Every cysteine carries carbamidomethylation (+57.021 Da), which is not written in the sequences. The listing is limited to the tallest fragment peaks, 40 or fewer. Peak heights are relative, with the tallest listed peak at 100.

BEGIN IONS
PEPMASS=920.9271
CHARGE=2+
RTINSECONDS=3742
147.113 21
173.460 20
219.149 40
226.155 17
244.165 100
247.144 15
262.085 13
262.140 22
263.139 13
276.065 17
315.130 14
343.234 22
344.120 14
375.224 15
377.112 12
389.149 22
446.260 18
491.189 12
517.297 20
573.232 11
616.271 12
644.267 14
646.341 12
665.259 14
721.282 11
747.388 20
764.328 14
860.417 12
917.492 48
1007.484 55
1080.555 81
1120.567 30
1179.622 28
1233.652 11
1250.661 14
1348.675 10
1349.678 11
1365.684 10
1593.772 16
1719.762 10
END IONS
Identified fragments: y1 +K (147.113) | y2 +P (244.165) | y3 +V (343.234) | y7 (860.417) | y8 +F (1007.484) | y9 +I (1120.567) | y10 +L (1233.652) | y11 +D (1348.675) | b7 (721.282) | y2-H2O (226.155) | b4-H2O (315.130) | internal-TCD (377.112) | internal-CDL (389.149) | y11 isotope (1349.678)
Top candidate: GSSTCDLIFEDCIVPK (firm)
Chemical formula: C78H125N19O28S2
Mass error: +0.7 ppm
Matched intensity: 40%
Residues the ladder does not order: G1-C5, E10-I13

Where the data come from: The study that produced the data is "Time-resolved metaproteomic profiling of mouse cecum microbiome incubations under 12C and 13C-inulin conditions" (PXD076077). Mouse cecal microbial communities were incubated anaerobically in diluted medium with inulin, either unlabeled or uniformly 13C-labeled, to trace substrate assimilation into proteins by proteomic stable isotope probing. Samples were taken over a 24-hour time course (0–24 h) with biological replicates and analysed by label-free metaproteomics. Digestion of the proteins employed trypsin. The instrument was Orbitrap Fusion, and the fragmentation method was HCD.